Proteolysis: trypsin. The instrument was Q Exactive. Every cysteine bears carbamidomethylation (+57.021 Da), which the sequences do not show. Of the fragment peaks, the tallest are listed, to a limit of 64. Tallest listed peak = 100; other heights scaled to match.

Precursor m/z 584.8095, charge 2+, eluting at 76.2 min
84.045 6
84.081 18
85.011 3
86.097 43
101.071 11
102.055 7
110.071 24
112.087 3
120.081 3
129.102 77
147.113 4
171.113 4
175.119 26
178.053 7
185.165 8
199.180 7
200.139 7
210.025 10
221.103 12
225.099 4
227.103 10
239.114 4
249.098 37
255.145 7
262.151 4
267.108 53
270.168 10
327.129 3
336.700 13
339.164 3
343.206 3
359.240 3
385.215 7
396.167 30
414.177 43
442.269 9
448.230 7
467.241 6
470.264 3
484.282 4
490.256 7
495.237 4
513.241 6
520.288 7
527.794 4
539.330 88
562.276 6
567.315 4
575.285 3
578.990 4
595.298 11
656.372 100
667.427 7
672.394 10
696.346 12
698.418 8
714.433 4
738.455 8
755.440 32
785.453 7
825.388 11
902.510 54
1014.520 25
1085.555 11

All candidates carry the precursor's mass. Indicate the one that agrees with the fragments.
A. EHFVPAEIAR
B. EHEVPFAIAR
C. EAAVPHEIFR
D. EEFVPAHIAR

It is A, EHFVPAEIAR. Series b and y, matched ions: 9 for A, 5 for B, 2 for C and 3 for D.

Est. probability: 99%
Identified fragments: 175.119 [y1], 359.240 [y3], 656.372 [y6], 755.440 [y7], 902.510 [y8], 520.288 [y9^2+], 267.108 [b2], 414.177 [b3], 513.241 [b4], 249.098 [b2-H2O], 396.167 [b3-H2O], 495.237 [b4-H2O], 102.055 [a1], 239.114 [a2], 84.045 [imm(E-H2O)], 86.097 [imm(L/I)], 110.071 [imm(H)], 112.087 [imm(R-NH3)], 120.081 [imm(F)]
Likely interfering peptide: ESQETFWSR (2+, m/z 585.27): 262.151 [y2], 448.230 [y3], 595.298 [y4], 696.346 [y5], 825.388 [y6]